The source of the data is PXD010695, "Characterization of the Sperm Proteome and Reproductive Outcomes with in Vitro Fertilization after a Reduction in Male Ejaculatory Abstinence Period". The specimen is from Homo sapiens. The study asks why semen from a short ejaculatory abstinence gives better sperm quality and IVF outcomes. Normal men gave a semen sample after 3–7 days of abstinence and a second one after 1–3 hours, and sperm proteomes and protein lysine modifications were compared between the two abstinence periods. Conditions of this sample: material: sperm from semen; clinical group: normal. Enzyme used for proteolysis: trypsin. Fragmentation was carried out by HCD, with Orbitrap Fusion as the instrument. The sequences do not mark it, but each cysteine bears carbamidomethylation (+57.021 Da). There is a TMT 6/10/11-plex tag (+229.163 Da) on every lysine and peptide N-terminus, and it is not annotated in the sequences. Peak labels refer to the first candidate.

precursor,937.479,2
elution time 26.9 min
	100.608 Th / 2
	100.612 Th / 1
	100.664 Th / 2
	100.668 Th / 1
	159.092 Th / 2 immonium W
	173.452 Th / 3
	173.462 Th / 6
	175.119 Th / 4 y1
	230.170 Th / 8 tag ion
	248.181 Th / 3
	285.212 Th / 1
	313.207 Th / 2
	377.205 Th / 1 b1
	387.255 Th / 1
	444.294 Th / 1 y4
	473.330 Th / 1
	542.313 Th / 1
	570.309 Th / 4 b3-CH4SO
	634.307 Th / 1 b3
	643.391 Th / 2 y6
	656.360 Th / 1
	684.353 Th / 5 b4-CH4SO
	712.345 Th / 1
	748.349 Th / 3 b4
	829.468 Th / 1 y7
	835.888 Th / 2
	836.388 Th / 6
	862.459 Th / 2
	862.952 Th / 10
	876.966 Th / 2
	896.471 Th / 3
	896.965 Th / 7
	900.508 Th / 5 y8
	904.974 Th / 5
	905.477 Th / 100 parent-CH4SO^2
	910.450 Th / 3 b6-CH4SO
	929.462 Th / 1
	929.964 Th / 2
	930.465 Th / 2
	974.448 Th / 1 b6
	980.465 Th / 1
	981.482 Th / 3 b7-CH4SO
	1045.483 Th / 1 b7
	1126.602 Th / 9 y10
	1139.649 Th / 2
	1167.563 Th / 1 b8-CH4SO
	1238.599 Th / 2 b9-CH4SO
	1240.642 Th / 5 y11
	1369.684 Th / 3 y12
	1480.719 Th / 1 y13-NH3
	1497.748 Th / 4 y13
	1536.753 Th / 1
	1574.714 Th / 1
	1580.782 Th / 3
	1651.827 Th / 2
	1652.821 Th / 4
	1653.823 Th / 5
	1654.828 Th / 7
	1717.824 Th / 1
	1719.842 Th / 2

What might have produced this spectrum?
{"M[Oxidation]QENPEAWAQGIVR": 0.99}

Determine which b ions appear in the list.
b1, b3, b4, b6 and b7.

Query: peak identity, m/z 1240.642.
The identity of the m/z 1240.642 peak is y11: the last 11 residues (NPEAWAQGIVR), charge 1+.